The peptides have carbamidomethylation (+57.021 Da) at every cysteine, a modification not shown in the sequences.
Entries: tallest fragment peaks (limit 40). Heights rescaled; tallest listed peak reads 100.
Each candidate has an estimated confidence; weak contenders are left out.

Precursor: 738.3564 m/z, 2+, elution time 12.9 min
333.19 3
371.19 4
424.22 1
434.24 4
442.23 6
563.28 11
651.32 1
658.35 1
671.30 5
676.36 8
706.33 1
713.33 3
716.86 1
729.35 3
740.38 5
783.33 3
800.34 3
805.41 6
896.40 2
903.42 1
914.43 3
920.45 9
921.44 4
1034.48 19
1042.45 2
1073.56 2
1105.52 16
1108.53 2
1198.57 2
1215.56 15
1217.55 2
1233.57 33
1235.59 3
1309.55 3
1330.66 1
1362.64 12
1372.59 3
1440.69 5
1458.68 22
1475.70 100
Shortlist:
* LEQANDELETSAR (0.99)
Modified residues: none
Monoisotopic mass: 1474.6900 Da
Error: +5.6 ppm
Peak annotations: y3 333.19, b3 371.19, b4-18 424.22, y4 434.24, b4 442.23, y5 563.28, y6-18 658.35, b6 671.30, y6 676.36, prec-18^2 729.35, b7-17 783.33, b7 800.34, y7 805.41, b8-17 896.40, y8-17 903.42, y9 1034.48, y10 1105.52, y11-18 1215.56, y11 1233.57, prec 1475.70

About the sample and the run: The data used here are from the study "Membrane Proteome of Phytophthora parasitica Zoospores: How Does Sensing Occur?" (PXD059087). Origin (species): Phytophthora nicotianae. Conditions of this sample: material: zoospore flagella membrane fraction; time: zoospore stage; medium: V8 liquid medium, then 2% water agar for 7 days, zoospores released in water; extract: membrane-enriched (Mem-PER), SDS-PAGE gel band in-gel tryptic digest. The digestion used trypsin. Instrument for these spectra: timsTOF Pro.